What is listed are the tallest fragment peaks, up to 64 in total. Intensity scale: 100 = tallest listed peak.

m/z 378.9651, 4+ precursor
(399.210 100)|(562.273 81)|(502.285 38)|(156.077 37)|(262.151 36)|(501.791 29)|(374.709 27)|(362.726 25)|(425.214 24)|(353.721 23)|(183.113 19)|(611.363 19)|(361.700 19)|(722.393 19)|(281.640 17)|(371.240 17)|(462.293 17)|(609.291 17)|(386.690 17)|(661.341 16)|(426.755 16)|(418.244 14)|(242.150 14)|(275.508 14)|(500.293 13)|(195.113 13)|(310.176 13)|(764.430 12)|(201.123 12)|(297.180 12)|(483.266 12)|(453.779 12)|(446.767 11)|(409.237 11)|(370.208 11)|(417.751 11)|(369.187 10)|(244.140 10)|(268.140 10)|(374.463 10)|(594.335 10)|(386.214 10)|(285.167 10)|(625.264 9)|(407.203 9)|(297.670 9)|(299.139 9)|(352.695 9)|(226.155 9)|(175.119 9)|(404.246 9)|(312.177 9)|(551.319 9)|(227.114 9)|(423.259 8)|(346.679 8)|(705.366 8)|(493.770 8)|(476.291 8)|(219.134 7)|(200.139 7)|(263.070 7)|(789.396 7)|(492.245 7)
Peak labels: [(156.077, "y1"), (226.155, "internal PK"), (242.150, "internal IQ"), (244.140, "internal SR"), (268.140, "b2-NH3"), (281.640, "y4(2+)"), (285.167, "b2"), (297.180, "b5-H2O(2+)"), (297.670, "b5-NH3(2+)"), (312.177, "y2"), (353.721, "b6-H2O(2+)"), (362.726, "b6(2+)"), (369.187, "b3-NH3"), (374.463, "precursor-H2O(4+)"), (374.709, "precursor-NH3(4+)"), (386.214, "b3"), (386.690, "y6-NH3(2+)"), (399.210, "y3"), (407.203, "internal YSR"), (417.751, "b7-H2O(2+)"), (418.244, "b7-NH3(2+)"), (426.755, "b7(2+)"), (476.291, "b8(2+)"), (483.266, "b4"), (562.273, "y4"), (594.335, "b5-NH3"), (611.363, "b5"), (661.341, "y5"), (789.396, "y6")]
Candidate sequences:
#1 QRTPKIQVYSRH 99%
PTMs: none | Chemical formula: C66H109N23O18 | Calculated mass: 1511.8321 Da | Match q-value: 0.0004 | Protein: Beta-2-microglobulin (B2M, P61769) | Observed mass: 1511.831 Da | Order not fixed by the main ion series: Q1-R2

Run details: The origin of the sample is Homo sapiens. Sample conditions: strain: LP-1; material: cell line MHC class I immunopeptides; extract: sequential acetonitrile elution (mix). These peptides were analyzed without prior protease digestion. Instrument used: Q Exactive. Fragmentation used: HCD.